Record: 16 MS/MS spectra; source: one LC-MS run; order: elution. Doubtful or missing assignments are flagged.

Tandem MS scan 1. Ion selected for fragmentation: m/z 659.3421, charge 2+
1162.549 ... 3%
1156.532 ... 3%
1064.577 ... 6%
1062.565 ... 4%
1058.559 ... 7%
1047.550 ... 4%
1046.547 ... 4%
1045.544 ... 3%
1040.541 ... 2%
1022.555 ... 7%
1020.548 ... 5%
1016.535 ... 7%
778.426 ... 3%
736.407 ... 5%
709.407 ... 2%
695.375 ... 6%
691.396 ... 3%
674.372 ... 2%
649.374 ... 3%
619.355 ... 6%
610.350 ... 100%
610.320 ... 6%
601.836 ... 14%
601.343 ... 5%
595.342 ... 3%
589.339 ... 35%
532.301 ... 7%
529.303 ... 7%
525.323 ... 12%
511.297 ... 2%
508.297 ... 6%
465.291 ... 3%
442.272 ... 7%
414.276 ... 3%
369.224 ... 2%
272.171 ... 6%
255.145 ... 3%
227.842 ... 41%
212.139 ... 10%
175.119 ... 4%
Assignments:
175.119,y1 +R
272.171,y2 +P
525.323,y4 +PR
442.272,b1 +[+304.2071]-H
529.303,b2 +S
255.145,y2-NH3
508.297,y4-NH3
691.396,y6-H3PO4
778.426,y7-H3PO4
511.297,b2-H2O
695.375,b4-H3PO4
414.276,a1
610.350,precursor-H3PO4^2
Peptide call: [+304.2071]-HSPS[+79.9663]PRPR
Reliability: high
Close rivals: [+304.2071]-HS[+79.9663]PSPRPR (very low)
Positional isomers that this scan does not fully resolve.
Chemical formula: C47[13C]7H90N17[15N]2O17P
Precursor error: +1.6 ppm
Precursor neutral mass: 1316.670 Da
Residues whose order the peaks leave open: P3-S4, P5-R6

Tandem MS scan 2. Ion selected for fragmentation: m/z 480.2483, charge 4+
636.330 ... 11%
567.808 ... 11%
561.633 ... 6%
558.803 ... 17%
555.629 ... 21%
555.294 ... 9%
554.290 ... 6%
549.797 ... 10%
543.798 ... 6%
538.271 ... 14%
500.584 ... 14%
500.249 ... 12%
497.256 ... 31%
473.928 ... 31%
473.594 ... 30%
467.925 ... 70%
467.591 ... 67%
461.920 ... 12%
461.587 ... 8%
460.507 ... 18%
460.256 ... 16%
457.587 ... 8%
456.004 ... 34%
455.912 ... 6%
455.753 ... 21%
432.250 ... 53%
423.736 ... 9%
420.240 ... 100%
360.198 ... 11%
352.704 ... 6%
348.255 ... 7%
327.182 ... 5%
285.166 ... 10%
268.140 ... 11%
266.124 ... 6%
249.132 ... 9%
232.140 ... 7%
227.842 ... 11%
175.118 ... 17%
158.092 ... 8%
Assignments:
175.118,y1 +R
232.140,y2 +G
360.198,y3 +Q
497.256,y4 +H
249.132,y4^2
327.182,y5^2 +R
432.250,y7^2 +PI
500.249,y12^3
420.240,b1 +[+304.2071]-D
352.704,b3^2 +QR
158.092,y1-NH3
636.330,y5-NH3
423.736,y7-NH3^2
558.803,y10-H3PO4^2
455.753,precursor-H3PO4^4
266.124,internal-HQ
285.166,internal-QR
456.004,precursor-H3PO4^4 isotope
500.584,y12^3 isotope
Peptide call: [+304.2071]-DQRPSS[+79.9663]PIRHQGR
Reliability: high
Close rivals: [+304.2071]-DQRPS[+79.9663]SPIRHQGR (very low)
Positional isomers that this scan does not fully resolve.
Chemical formula: C70[13C]7H130N27[15N]2O26P
Precursor error: -0.7 ppm
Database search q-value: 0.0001
Precursor neutral mass: 1916.964 Da
Residues whose order the peaks leave open: Q2-R3, P4-S6, P7-I8

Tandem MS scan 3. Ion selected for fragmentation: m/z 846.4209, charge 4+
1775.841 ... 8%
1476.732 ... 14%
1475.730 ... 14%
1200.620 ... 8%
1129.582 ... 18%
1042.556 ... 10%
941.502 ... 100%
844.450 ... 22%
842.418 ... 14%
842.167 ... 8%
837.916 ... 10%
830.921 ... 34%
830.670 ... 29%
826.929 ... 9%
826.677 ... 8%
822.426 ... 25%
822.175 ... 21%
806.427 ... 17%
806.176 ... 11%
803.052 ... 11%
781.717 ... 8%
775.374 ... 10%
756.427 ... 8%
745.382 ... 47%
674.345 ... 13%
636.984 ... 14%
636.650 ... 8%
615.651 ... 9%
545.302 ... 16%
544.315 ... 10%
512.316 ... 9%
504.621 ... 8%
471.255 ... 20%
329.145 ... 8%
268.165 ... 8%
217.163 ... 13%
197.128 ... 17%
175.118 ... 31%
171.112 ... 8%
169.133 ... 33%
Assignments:
175.118,y1 +R
545.302,y4 +QIE
674.345,y5 +E
745.382,y6 +A
844.450,y7 +V
941.502,y8 +P
471.255,y8^2
1042.556,y9 +T
1129.582,y10 +S
1200.620,y11 +A
1475.730,y14 +SST
544.315,b7^2
636.650,b14^3
842.167,precursor-NH3^4
169.133,internal-PV-CO
171.112,internal-VA
197.128,internal-PV
268.165,internal-PVA
329.145,internal-AEQ
636.984,b14^3 isotope
842.418,precursor-NH3^4 isotope
1476.732,y14 isotope
Peptide call: [+304.2071]-RM[+15.9949]APTPIPTRS[+79.9663]PSDSSTASTPVAEQIER
Reliability: low
Close rivals: [+304.2071]-RM[+15.9949]APTPIPTRSPS[+79.9663]DSSTASTPVAEQIER (very low); [+304.2071]-RM[+15.9949]APT[+79.9663]PIPTRSPSDSSTASTPVAEQIER (very low); [+304.2071]-RM[+15.9949]APTPIPT[+79.9663]RSPSDSSTASTPVAEQIER (very low)
Positional isomers that this scan does not fully resolve.
Precursor neutral mass: 3381.654 Da

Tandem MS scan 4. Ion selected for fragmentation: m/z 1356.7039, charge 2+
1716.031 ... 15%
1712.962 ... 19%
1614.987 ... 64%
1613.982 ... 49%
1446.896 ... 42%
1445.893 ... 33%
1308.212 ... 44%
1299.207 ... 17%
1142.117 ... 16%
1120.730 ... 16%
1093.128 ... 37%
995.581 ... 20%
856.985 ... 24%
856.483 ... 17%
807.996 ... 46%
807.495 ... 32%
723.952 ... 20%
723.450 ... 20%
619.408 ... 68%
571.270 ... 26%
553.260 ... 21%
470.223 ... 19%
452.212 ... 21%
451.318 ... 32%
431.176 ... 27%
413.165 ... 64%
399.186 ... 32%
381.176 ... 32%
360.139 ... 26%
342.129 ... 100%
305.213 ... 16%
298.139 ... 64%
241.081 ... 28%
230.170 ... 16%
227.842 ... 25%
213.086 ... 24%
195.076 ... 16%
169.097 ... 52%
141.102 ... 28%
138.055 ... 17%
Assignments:
451.318,y1 +K[+304.2071]
619.408,y3 +PA
856.483,y10^2
360.139,b3 +[+42.0106]-SET
431.176,b4 +A
1120.730,y5-H3PO4
1445.893,y8-H3PO4
1613.982,y10-H3PO4
807.495,y10-H3PO4^2
241.081,b2-H2O
342.129,b3-H2O
413.165,b4-H2O
298.139,internal-PAE
399.186,internal-ETAP
470.223,internal-PAETA
571.270,internal-PAETAT
305.213,intact tag
807.996,y10-H3PO4^2 isotope
856.985,y10^2 isotope
1446.896,y8-H3PO4 isotope
1614.987,y10-H3PO4 isotope
Peptide call: [+42.0106]-SETAPAETATPAPVEK[+304.2071]S[+79.9663]PAK[+304.2071]
Reliability: high
Chemical formula: C103[13C]14H193N24[15N]4O42P
Precursor error: +0.6 ppm
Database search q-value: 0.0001
Precursor neutral mass: 2711.393 Da
Residues whose order the peaks leave open: S1-T3, P5-T10, P11-S17, P18-A19

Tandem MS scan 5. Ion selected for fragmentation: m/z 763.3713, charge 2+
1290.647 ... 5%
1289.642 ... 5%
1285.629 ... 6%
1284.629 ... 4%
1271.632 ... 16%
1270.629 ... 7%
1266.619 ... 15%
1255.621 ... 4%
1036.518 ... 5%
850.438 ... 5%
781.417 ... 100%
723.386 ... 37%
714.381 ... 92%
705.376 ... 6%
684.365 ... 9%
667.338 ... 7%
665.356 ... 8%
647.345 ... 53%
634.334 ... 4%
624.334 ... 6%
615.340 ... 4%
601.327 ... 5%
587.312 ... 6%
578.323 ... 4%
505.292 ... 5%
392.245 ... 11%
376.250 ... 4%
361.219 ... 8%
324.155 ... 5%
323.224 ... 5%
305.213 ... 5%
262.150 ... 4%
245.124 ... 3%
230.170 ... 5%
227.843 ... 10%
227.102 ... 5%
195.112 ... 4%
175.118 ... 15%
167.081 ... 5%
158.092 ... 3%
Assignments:
175.118,y1 +R
262.150,y2 +S
361.219,y3 +V
587.312,y5 +PE
684.365,y6 +P
781.417,y7 +P
392.245,b1 +[+304.2071]-S
578.323,b2 +W
158.092,y1-NH3
245.124,y2-NH3
667.338,y6-NH3
850.438,y8-H3PO4
1036.518,y9-H3PO4
647.345,b3-H3PO4
714.381,precursor-H3PO4^2
195.112,internal-PP
227.102,internal-PE
324.155,internal-PPE
305.213,intact tag
Peptide call: [+304.2071]-SWS[+79.9663]PPPEVSR
Reliability: very high
Chemical formula: C59[13C]7H102N15[15N]2O22P
Precursor error: -1.2 ppm
Precursor neutral mass: 1524.728 Da
Residues whose order the peaks leave open: P6-E7

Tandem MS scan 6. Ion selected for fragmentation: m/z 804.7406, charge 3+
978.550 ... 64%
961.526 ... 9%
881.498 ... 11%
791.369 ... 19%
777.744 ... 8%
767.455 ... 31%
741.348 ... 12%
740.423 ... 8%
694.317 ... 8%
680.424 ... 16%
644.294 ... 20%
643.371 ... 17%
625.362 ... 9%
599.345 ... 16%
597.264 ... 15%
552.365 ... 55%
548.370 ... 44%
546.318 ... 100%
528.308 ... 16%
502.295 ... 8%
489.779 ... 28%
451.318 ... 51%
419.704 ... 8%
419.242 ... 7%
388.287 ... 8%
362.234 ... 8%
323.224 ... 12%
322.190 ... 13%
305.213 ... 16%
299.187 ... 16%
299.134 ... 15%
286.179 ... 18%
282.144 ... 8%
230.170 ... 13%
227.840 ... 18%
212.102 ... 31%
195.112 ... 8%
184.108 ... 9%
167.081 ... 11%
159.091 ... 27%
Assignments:
451.318,y1 +K[+304.2071]
552.365,y2 +T
680.424,y3 +Q
767.455,y4 +S
881.498,y5 +N
978.550,y6 +P
489.779,y6^2
362.234,b1 +[+304.2071]-G
644.294,b3 +TT[+79.9663]
741.348,b4 +P
961.526,y6-NH3
546.318,b3-H3PO4
643.371,b4-H3PO4
740.423,b5-H3PO4
184.108,internal-PN-CO
195.112,internal-PP
212.102,internal-PN
282.144,internal-PPS
299.134,internal-PNS
597.264,internal-PPSWE
694.317,internal-PPPSWE
159.091,immonium W
305.213,intact tag
Peptide call: [+304.2071]-GTT[+79.9663]PPPPSWEPNSQTK[+304.2071]
Reliability: moderate
Close rivals: [+304.2071]-GT[+79.9663]TPPPPSWEPNSQTK[+304.2071] (very low)
Positional isomers that this scan does not fully resolve.
Precursor neutral mass: 2411.200 Da

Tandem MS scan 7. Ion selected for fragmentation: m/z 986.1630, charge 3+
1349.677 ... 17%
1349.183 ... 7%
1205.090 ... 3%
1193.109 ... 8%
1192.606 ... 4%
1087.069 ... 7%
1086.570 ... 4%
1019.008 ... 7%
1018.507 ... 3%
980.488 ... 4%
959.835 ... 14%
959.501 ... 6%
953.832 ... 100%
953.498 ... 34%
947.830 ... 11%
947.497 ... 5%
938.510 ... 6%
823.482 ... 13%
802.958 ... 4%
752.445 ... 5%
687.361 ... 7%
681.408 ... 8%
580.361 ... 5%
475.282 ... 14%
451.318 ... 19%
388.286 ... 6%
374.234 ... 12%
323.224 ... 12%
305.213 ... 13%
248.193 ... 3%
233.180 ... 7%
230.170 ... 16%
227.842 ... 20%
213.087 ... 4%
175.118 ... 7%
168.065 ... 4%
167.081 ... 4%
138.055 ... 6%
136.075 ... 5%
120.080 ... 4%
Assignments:
451.318,y1 +K[+304.2071]
580.361,y2 +E
681.408,y3 +T
752.445,y4 +A
823.482,y5 +A
938.510,y6 +D
802.958,y9^2 +SFK[+304.2071]
1086.570,y14^2
1192.606,y16^2 +PD
475.282,b2-H3PO4
687.361,b4-H3PO4
1018.507,b13-H3PO4^2
953.498,precursor-H3PO4^3
980.488,precursor-NH3^3
120.080,immonium F
136.075,immonium Y
305.213,intact tag
953.832,precursor-H3PO4^3 isotope
1019.008,b13-H3PO4^2 isotope
1087.069,y14^2 isotope
1193.109,y16^2 isotope
Peptide call: [+304.2071]-S[+79.9663]TPDSTYSESFK[+304.2071]DAATEK[+304.2071]
Reliability: moderate
Close rivals: [+304.2071]-ST[+79.9663]PDSTYSESFK[+304.2071]DAATEK[+304.2071] (very low)
Positional isomers that this scan does not fully resolve.
Precursor neutral mass: 2955.467 Da

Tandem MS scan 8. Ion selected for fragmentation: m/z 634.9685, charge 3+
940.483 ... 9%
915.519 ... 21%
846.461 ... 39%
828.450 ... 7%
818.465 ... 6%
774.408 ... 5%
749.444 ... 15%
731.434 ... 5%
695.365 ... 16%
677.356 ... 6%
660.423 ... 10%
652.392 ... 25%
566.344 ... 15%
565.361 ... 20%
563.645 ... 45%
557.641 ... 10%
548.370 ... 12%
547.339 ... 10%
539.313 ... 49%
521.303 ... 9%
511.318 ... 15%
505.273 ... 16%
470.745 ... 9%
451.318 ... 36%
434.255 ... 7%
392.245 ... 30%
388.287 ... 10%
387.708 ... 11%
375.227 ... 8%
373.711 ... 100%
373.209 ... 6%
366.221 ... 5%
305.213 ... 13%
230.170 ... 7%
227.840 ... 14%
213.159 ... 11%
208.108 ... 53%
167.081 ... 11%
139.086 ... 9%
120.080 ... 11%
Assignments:
451.318,y1 +K[+304.2071]
565.361,y2 +N
652.392,y3 +S
749.444,y4 +P
375.227,y4^2
392.245,b1 +[+304.2071]-S
539.313,b2 +F
731.434,y4-H2O
366.221,y4-H2O^2
818.465,y5-H3PO4
915.519,y6-H3PO4
521.303,b2-H2O
695.365,b4-H3PO4
511.318,a2
120.080,immonium F
305.213,intact tag
Peptide call: [+304.2071]-SFSS[+79.9663]PPS[+79.9663]PSNK[+304.2071]
Reliability: high
Chemical formula: C65[13C]14H127N15[15N]4O30P2
Precursor error: +0.7 ppm
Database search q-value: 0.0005
Precursor neutral mass: 1901.884 Da
Residues whose order the peaks leave open: S3-S7

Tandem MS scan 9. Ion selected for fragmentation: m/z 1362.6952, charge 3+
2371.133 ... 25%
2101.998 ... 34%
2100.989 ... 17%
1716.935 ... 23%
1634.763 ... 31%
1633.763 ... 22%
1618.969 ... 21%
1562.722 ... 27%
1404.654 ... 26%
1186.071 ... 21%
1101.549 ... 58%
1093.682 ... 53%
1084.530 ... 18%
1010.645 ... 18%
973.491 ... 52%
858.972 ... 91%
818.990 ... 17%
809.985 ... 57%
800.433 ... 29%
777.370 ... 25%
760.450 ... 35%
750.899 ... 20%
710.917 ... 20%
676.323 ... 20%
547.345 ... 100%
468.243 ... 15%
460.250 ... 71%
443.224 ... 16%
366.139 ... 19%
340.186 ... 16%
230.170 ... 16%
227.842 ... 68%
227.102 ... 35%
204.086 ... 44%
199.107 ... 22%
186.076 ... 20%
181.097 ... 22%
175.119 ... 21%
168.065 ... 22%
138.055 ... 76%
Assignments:
175.119,y1 +R
460.250,y4 +PTS
676.323,y6 +SE
777.370,y7 +T
973.491,y9 +PV
1101.549,y10 +Q
1404.654,y13 +STD
1562.722,y15 +SA
1633.763,y16 +A
2100.989,y20
1010.645,b4
1716.935,b10
858.972,b10^2
443.224,y4-NH3
1084.530,y10-NH3
1093.682,b5-H3PO4
547.345,b5-H3PO4^2
710.917,b8-H3PO4^2
750.899,b8-H2O^2
760.450,b9-H3PO4^2
800.433,b9-H2O^2
1618.969,b10-H3PO4
809.985,b10-H3PO4^2
181.097,internal-PT-H2O
199.107,internal-PT
227.102,internal-PE
340.186,internal-PEL
468.243,internal-PELQ
1634.763,y16 isotope
2101.998,y20 isotope
Peptide call: [+304.2071]-SSVK[+304.2071]T[+79.9663]PETVVPTAPELQASASTDQPVTSEPTSR
Reliability: high
Chemical formula: C159[13C]14H288N41[15N]4O65P
Precursor error: -1.6 ppm
Precursor neutral mass: 4085.064 Da
Residues whose order the peaks leave open: S1-K4, T5-V10, P11-A13, P14-Q17, S19-A20, S21-D23, P25-V26, S28-E29, P30-S32

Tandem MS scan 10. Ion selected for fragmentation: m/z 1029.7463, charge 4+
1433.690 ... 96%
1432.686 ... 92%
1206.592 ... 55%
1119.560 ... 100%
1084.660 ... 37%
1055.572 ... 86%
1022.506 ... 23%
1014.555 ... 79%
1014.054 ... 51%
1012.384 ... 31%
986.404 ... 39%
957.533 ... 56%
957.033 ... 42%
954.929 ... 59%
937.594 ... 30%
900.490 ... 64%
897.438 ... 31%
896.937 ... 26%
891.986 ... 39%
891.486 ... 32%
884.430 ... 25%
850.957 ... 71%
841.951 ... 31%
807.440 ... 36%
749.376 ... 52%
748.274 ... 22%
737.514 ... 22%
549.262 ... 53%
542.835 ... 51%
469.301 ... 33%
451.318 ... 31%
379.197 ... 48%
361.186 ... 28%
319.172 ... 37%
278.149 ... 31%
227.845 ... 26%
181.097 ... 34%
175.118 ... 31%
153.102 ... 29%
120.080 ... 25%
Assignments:
175.118,y1 +R
319.172,y3 +GS
549.262,y5 +TE
749.376,y7 +TV
1022.506,y10 +SSV
1119.560,y11 +P
1206.592,y12 +S
1432.686,y14 +PE
954.929,y18^2
737.514,b1 +[+304.2071]-K[+304.2071]
937.594,b3 +AE
469.301,b3^2
1084.660,b4 +F
542.835,b4^2
807.440,b10^2
850.957,b11^2 +S
900.490,b12^2 +V
957.033,b13^2 +L
1014.054,b14^2 +N
841.951,b11-H2O^2
891.486,b12-H2O^2
1055.572,b15-H3PO4^2
120.080,immonium F
891.986,b12-H2O^2 isotope
957.533,b13^2 isotope
1014.555,b14^2 isotope
1433.690,y14 isotope
Peptide call: [+304.2071]-K[+304.2071]AEFPSSGSNSVLNT[+79.9663]PPTT[+79.9663]PESPSSVTVTEGSR
Reliability: moderate
Close rivals: [+304.2071]-K[+304.2071]AEFPSSGSNSVLNT[+79.9663]PPT[+79.9663]TPESPSSVTVTEGSR (very low)
Positional isomers that this scan does not fully resolve.
Precursor neutral mass: 4114.956 Da

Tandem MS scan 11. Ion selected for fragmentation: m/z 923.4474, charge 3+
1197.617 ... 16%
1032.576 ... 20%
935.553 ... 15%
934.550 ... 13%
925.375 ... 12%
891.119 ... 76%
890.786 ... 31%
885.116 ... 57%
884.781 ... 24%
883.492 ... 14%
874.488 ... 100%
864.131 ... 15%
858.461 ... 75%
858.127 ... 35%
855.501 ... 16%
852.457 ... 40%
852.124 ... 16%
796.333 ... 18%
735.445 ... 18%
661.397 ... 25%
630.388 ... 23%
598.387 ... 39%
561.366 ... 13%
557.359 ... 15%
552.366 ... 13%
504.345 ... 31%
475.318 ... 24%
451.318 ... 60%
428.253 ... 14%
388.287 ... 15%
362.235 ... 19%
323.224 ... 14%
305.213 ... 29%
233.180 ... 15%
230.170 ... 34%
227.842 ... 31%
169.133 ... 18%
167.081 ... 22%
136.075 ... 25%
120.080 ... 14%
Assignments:
451.318,y1 +K[+304.2071]
552.366,y2 +T
557.359,y4^2 +K[+304.2071]E
362.235,b1 +[+304.2071]-G
475.318,b2 +L
661.397,b3 +W
890.786,precursor-H3PO4^3
305.213,intact tag
891.119,precursor-H3PO4^3 isotope
Peptide call: [+304.2071]-GLWS[+79.9663]TDS[+79.9663]AEEDK[+304.2071]ETK[+304.2071]
Reliability: low
Close rivals: [+304.2071]-GLWS[+79.9663]T[+79.9663]DSAEEDK[+304.2071]ETK[+304.2071] (very low); [+304.2071]-GLWST[+79.9663]DS[+79.9663]AEEDK[+304.2071]ETK[+304.2071] (very low)
Positional isomers that this scan does not fully resolve.
Precursor neutral mass: 2767.320 Da

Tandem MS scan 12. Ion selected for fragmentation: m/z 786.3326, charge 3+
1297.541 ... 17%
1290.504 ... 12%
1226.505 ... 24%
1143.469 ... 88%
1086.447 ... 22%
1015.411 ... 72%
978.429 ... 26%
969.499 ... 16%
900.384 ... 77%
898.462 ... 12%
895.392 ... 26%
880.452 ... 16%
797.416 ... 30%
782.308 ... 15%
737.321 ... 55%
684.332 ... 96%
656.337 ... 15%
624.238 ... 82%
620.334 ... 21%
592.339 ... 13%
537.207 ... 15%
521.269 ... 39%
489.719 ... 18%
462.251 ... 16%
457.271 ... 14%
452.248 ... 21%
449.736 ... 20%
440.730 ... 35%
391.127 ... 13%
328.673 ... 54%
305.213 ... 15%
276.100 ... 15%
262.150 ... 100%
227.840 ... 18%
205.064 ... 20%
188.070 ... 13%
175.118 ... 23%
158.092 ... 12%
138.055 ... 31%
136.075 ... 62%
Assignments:
175.118,y1 +R
262.150,y2 +S
537.207,y4 +C[+57.0215]D
624.238,y5 +S
737.321,y6 +L
900.384,y7 +Y
1015.411,y8 +D
1086.447,y9 +A
1143.469,y10 +G
1290.504,y11 +M[+15.9949]
452.248,b1 +[+304.2071]-M[+15.9949]
782.308,b3 +S[+79.9663]Y
895.392,b4 +L
158.092,y1-NH3
1226.505,y11-CH4SO
1297.541,y12-CH4SO
521.269,b2-H3PO4
684.332,b3-H3PO4
797.416,b4-H3PO4
898.462,b5-H3PO4
978.429,b5-H2O
969.499,b6-H3PO4
205.064,internal-M[+15.9949]G
276.100,internal-AM[+15.9949]G
391.127,internal-M[+15.9949]GAD
136.075,immonium Y
305.213,intact tag
Peptide call: [+304.2071]-M[+15.9949]S[+79.9663]YLTAM[+15.9949]GADYLSC[+57.0215]DSR
Reliability: very high
Chemical formula: C88[13C]7H151N22[15N]2O37PS3
Precursor error: +0.5 ppm
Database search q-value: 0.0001
Precursor neutral mass: 2355.976 Da
Residues whose order the peaks leave open: S2-Y3, T5-A6, C14-D15

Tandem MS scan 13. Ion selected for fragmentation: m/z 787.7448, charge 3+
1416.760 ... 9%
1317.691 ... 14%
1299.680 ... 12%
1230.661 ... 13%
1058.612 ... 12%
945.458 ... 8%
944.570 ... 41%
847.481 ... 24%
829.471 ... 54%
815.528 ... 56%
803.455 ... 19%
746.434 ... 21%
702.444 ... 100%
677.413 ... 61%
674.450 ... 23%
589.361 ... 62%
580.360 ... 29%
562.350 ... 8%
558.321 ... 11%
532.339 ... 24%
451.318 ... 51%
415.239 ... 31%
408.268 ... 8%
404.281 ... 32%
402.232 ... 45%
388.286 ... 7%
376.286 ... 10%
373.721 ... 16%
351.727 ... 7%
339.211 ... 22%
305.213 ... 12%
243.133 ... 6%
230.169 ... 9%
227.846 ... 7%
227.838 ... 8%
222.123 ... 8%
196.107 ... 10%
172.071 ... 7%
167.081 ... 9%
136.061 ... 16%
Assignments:
451.318,y1 +K[+304.2071]
580.360,y2 +E
677.413,y3 +P
339.211,y3^2
945.458,y5 +TS[+79.9663]
404.281,b1 +[+304.2071]-V
532.339,b2 +Q
589.361,b3 +G
702.444,b4 +L
815.528,b5 +L
944.570,b6 +E
1058.612,b7 +N
1230.661,b9 +GD
1317.691,b10 +S
1416.760,b11 +V
562.350,y2-H2O
746.434,y4-H3PO4
373.721,y4-H3PO4^2
847.481,y5-H3PO4
1299.680,b10-H2O
376.286,a1
674.450,a4
172.071,internal-NG
243.133,internal-LE
305.213,intact tag
Peptide call: [+304.2071]-VQGLLENGDSVTS[+79.9663]PEK[+304.2071]
Reliability: very high
Chemical formula: C86[13C]14H168N21[15N]4O37P
Precursor error: +0.2 ppm
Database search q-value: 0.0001
Precursor neutral mass: 2360.213 Da
Residues whose order the peaks leave open: G8-D9, T12-S13

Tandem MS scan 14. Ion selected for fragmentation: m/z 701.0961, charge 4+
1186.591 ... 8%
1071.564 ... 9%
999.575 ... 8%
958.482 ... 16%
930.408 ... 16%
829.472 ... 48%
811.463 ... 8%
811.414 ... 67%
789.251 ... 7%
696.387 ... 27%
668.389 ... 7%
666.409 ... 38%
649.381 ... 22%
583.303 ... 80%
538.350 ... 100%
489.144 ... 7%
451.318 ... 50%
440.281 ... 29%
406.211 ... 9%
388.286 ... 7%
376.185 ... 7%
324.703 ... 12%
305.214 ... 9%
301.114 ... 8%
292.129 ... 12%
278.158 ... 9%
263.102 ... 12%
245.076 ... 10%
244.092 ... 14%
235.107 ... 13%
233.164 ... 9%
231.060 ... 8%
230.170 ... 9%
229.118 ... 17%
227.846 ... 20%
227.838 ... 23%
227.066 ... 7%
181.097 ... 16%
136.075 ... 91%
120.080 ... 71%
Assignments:
451.318,y1 +K[+304.2071]
538.350,y2 +S
666.409,y3 +Q
829.472,y4 +Y
999.575,y6 +GI
583.303,b2 +[+304.2071]-DY
696.387,b3 +L
811.414,b4 +D
958.482,b5 +F
1071.564,b6 +L
1186.591,b7 +D
649.381,y3-NH3
324.703,y3-H2O^2
811.463,y4-H2O
668.389,a3
227.066,internal-DE-H2O
229.118,internal-LD
231.060,internal-DD
235.107,internal-DF-CO
244.092,internal-DQ
245.076,internal-DE
263.102,internal-DF
292.129,internal-YQ
301.114,internal-DQG
376.185,internal-LDF
489.144,internal-DDEE
120.080,immonium F
136.075,immonium Y
305.214,intact tag
Peptide call: [+304.2071]-DYLDFLDDEEDQGIYQSK[+304.2071]
Reliability: very high
Chemical formula: C112[13C]14H187N23[15N]4O44
Precursor error: -0.8 ppm
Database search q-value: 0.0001
Precursor neutral mass: 2800.355 Da
Residues whose order the peaks leave open: D1-Y2, D8-Q12, G13-I14

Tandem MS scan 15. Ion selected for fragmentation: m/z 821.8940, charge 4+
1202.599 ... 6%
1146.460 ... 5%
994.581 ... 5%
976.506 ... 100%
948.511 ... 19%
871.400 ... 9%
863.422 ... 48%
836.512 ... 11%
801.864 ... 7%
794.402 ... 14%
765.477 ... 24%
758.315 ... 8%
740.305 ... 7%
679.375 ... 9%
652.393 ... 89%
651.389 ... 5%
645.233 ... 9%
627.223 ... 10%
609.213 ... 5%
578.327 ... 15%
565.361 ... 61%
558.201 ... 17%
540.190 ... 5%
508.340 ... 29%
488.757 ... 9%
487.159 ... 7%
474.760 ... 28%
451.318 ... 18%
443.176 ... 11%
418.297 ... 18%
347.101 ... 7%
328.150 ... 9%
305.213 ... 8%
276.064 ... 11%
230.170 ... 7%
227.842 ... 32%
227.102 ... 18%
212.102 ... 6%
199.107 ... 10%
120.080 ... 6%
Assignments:
451.318,y1 +K[+304.2071]
508.340,y2 +G
565.361,y3 +G
652.393,y4 +S
765.477,y5 +I
836.512,y6 +A
994.581,y8 +GT
418.297,b1 +[+304.2071]-L
578.327,b2 +C[+57.0215]
679.375,b3 +T
794.402,b4 +D
863.422,b5-H3PO4
976.506,b6-H3PO4
1202.599,b8-H3PO4
199.107,internal-PE-CO
227.102,internal-PE
276.064,internal-C[+57.0215]D
328.150,internal-PET
347.101,internal-C[+57.0215]DA
443.176,internal-PETD
558.201,internal-PETDD
645.233,internal-PETDDS
305.213,intact tag
Peptide call: [+304.2071]-LC[+57.0215]TDS[+79.9663]LPETDDSLLC[+57.0215]DAGTAISGGK[+304.2071]
Reliability: very high
Chemical formula: C121[13C]14H225N30[15N]4O53PS2
Precursor error: -0.5 ppm
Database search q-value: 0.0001
Precursor neutral mass: 3283.547 Da
Residues whose order the peaks leave open: S5-A17, G18-T19

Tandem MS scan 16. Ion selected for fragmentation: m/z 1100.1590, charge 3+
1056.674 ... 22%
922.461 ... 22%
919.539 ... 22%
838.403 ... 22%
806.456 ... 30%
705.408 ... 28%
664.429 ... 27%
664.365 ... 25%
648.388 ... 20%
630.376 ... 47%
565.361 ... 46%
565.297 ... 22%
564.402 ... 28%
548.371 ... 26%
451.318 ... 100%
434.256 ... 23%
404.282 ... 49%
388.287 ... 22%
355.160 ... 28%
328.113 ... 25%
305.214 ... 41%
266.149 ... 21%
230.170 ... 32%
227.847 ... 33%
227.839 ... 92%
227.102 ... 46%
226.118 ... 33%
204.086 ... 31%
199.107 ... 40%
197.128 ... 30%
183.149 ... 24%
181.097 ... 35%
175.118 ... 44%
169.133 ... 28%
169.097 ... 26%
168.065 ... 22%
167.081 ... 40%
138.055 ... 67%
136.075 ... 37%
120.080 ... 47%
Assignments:
451.318,y1 +K[+304.2071]
565.361,y3 +GG
664.429,y4 +V
434.256,b1 +[+304.2071]-E
922.461,b5
136.075,immonium Y
305.214,intact tag
Peptide call: [+304.2071]-EC[+57.0215]TNILEGDES[+79.9663]DSLT[+79.9663]DYDIVGGK[+304.2071]
Reliability: very low
Close rivals: [+304.2071]-EC[+57.0215]TNILEGDESDS[+79.9663]LT[+79.9663]DYDIVGGK[+304.2071] (very low); [+304.2071]-EC[+57.0215]TNILEGDESDS[+79.9663]LTDY[+79.9663]DIVGGK[+304.2071] (very low); [+304.2071]-EC[+57.0215]TNILEGDESDSLT[+79.9663]DY[+79.9663]DIVGGK[+304.2071] (very low)
Positional isomers that this scan does not fully resolve.
Precursor neutral mass: 3297.455 Da

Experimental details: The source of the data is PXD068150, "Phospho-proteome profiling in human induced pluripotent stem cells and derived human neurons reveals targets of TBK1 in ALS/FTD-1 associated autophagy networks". Sampled organism(s): Homo sapiens. Experimental condition: method: TMTpro 18-plex, Orbitrap HCD MS2. Protein cleavage by trypsin. Fragmentation was carried out by HCD.